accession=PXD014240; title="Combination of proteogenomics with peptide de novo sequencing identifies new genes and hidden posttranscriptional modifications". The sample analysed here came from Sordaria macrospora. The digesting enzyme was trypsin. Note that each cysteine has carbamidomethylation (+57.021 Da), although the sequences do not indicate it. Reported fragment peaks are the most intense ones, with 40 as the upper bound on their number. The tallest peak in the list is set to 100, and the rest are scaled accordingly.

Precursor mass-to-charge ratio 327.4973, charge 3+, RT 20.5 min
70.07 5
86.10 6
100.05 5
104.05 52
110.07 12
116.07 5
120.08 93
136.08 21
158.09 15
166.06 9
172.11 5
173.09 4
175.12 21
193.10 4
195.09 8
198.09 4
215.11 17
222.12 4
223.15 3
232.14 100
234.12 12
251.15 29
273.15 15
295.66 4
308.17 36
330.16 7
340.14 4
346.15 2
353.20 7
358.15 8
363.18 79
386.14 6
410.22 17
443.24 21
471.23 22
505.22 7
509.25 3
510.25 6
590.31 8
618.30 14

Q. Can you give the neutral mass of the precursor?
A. With 1.00728 as the proton mass, (m/z − 1.00728) × 3 = 979.470 Da.

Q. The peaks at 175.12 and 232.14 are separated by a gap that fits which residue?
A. Delta = 57.02; match: glycine (G) (residue mass 57.02).

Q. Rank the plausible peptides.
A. IHGYFMGR - 0.99

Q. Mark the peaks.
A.
| m/z | ion |
|---|---|
| 86.10 | imm(L/I) |
| 104.05 | imm(M) |
| 110.07 | imm(H) |
| 120.08 | imm(F) |
| 136.08 | imm(Y) |
| 158.09 | y1-17 |
| 175.12 | y1 |
| 195.09 | int HG |
| 215.11 | y2-17 |
| 223.15 | a2 |
| 232.14 | y2 |
| 251.15 | b2 |
| 308.17 | b3 |
| 346.15 | y3-17 |
| 358.15 | int HGY |
| 363.18 | y3 |
| 443.24 | a4 |
| 471.23 | b4 |
| 505.22 | int HGYF |
| 510.25 | y4 |
| 590.31 | a5 |
| 618.30 | b5 |

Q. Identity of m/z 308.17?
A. That peak, m/z 308.17, is b3: the first 3 residues (IHG), charge 1+.